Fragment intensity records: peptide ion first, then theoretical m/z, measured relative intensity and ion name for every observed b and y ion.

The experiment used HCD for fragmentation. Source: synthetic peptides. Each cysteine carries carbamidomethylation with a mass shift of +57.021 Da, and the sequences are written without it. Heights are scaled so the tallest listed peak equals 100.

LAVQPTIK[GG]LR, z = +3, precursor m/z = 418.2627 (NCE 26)
175.119  9 (y1); 185.128  54 (b2); 265.674  5 (y3(2+)); 284.197  12 (b3); 288.203  32 (y2); 322.216  9 (y4(2+)); 372.740  2 (y5(2+)); 412.255  42 (b4)
421.266  100 (y6(2+)); 485.296  6 (y7(2+)); 509.308  3 (b5); 530.341  66 (y3); 534.830  3 (y8(2+)); 570.348  6 (y9(2+)); 610.356  6 (b6); 643.425  46 (y4)
723.440  1 (b7); 744.473  11 (y5); 841.525  76 (y6); 969.584  3 (y7)

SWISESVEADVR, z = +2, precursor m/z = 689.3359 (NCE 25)
175.119  3 (y1); 274.119  100 (b2); 274.187  15 (y2); 387.203  17 (b3); 388.201  3 (y7(2+)); 389.214  4 (y3); 460.251  7 (y4); 474.235  5 (b4)
552.780  4 (y10(2+)); 589.294  17 (y5); 603.277  2 (b5); 688.362  11 (y6); 690.309  2 (b6); 775.394  30 (y7); 904.437  16 (y8); 991.469  73 (y9)
1104.553  40 (y10)

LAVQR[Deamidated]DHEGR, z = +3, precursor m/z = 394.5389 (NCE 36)
175.119  13 (y1); 185.128  25 (b2); 232.140  54 (y2); 249.625  20 (y4(2+)); 307.138  18 (y5(2+)); 361.183  33 (y3); 498.242  100 (y4); 499.244  20 (y8(2+))
613.269  76 (y5); 770.354  7 (y6); 898.413  3 (y7)

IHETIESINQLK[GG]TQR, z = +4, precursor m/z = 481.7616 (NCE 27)
175.119  11 (y1); 251.150  24 (b2); 297.666  2 (b5(2+)); 303.178  13 (y2); 323.685  13 (y4(2+)); 362.187  4 (b6(2+)); 380.193  17 (b3); 404.225  66 (y3)
405.703  2 (b7(2+)); 444.257  9 (y6(2+)); 462.245  1 (b8(2+)); 481.241  100 (b4); 481.935  4 (y11(3+)); 501.278  47 (y7(2+)); 519.267  1 (b9(2+)); 557.820  12 (y8(2+))
583.296  3 (b10(2+)); 594.325  34 (b5); 601.336  38 (y9(2+)); 604.318  2 (y14(3+)); 639.838  3 (b11(2+)); 646.363  45 (y4); 665.857  18 (y10(2+)); 723.367  10 (b6)
759.447  33 (y5); 810.399  8 (b7); 887.506  14 (y6); 923.483  2 (b8); 1001.549  20 (y7)

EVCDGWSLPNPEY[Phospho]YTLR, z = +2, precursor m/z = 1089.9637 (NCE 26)
175.119  3 (y1); 389.149  1 (b3); 389.251  1 (y3); 561.197  2 (b5); 747.277  7 (b6); 795.344  5 (y5); 834.309  5 (b7); 947.393  9 (b8)
975.908  4 (y15(2+)); 1021.439  20 (y7); 1135.482  5 (y8); 1232.535  100 (y9); 1345.619  12 (y10); 1432.651  25 (y11); 1618.730  1 (y12)